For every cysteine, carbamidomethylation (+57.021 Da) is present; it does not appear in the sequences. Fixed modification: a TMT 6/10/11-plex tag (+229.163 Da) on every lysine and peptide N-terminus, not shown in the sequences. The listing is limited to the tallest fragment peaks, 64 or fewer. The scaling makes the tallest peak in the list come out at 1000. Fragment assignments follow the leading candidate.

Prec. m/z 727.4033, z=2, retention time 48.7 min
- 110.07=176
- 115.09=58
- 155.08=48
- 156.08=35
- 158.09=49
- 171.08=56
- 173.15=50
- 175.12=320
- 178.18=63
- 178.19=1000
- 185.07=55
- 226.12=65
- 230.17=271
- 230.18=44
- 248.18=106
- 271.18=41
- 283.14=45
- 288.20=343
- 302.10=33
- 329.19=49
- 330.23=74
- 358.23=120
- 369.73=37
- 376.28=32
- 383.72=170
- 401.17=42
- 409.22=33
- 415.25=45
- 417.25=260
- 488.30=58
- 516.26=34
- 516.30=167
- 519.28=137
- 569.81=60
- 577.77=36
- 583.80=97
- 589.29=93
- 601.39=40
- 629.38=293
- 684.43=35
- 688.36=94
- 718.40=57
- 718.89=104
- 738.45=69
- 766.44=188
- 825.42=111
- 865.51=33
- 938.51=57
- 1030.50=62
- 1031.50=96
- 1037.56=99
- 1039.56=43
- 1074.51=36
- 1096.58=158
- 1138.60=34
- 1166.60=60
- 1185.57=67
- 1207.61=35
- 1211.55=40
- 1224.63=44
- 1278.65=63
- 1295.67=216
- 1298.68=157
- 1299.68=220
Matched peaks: 110.07 -> imm H, 158.09 -> y1-NH3, 175.12 -> y1, 230.17 -> cleaved tag, 271.18 -> y2-NH3, 288.20 -> y2, 302.10 -> GDE internal, 330.23 -> a1, 358.23 -> b1, 383.72 -> b5++, 401.17 -> VGDE internal, 409.22 -> GTLH internal, 415.25 -> b2, 417.25 -> y3, 488.30 -> a3, 516.30 -> b3, 519.28 -> b8++, 583.80 -> b9++, 589.29 -> y5, 601.39 -> a4, 629.38 -> b4, 688.36 -> y6, 718.40 -> p-H2O++, 718.89 -> p-NH3++, 738.45 -> a5, 766.44 -> b5, 825.42 -> y7, 865.51 -> b6, 938.51 -> y8, 1037.56 -> b8, 1039.56 -> y9, 1096.58 -> y10, 1138.60 -> a9, 1166.60 -> b9
Likeliest peptide: QGTLHVGDEIR (secure)
Modifications: only the fixed ones; Formula: C59[13C]4H105N18[15N]O20; Calculated monoisotopic mass: 1452.7888 Da; Precursor error: +2.2 ppm; Bond coverage: 9 of 10; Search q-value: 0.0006; Protein: Peripheral plasma membrane protein CASK (CASK, O14936)

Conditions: Species sampled: Homo sapiens. Proteins were digested with trypsin. Spectra from Q Exactive, fragmentation method HCD.